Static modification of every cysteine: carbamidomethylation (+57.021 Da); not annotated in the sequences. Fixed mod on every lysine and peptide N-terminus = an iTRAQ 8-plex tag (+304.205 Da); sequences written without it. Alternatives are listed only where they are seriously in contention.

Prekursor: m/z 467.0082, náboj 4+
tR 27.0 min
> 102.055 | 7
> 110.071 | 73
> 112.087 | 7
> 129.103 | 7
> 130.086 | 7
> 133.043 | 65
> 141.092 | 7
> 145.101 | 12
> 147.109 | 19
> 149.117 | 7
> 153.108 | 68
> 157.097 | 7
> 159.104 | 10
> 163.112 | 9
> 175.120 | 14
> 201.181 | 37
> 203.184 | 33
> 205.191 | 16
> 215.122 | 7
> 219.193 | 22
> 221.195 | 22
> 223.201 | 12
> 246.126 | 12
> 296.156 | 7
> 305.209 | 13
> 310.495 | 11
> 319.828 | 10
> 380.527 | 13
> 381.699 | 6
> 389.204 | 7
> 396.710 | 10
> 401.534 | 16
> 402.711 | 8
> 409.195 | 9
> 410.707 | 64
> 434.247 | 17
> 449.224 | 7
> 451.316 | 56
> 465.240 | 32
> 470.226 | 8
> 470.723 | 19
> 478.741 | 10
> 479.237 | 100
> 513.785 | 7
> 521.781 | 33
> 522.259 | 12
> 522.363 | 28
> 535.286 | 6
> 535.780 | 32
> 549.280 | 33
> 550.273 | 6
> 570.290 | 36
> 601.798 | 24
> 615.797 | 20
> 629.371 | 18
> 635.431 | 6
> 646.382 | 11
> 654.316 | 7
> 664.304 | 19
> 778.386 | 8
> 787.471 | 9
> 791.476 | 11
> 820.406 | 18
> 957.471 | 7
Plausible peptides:
  EDDRHLCLAK [high]
Theoretical neutral mass: 1864.0086 Da
Mass error: -2.6 ppm
Explained intensity: 49%
Bonds covered: 9 of 9
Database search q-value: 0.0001
Observed mass: 1864.004 Da
Order not fixed by the main ion series: none
Fragment matches: 102.055 [imm. E]; 110.071 [imm. H]; 112.087 [imm. R-NH3]; 133.043 [imm. C(cam)]; 305.209 [intact tag]; 319.828 [b5³⁺]; 409.195 [int. DRH]; 410.707 [b4²⁺]; 434.247 [b1]; 451.316 [y1]; 470.226 [b5-H2O²⁺]; 470.723 [b5-NH3²⁺]; 479.237 [b5²⁺]; 522.363 [y2]; 535.780 [b6²⁺]; 549.280 [b2]; 615.797 [b7²⁺]; 635.431 [y3]; 664.304 [b3]; 820.406 [b4]; 957.471 [b5]

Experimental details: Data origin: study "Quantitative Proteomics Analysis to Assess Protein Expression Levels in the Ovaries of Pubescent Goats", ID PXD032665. Sample organism: Capra hircus. The digestion used trypsin. Tandem mass spectra were obtained on Q Exactive HF.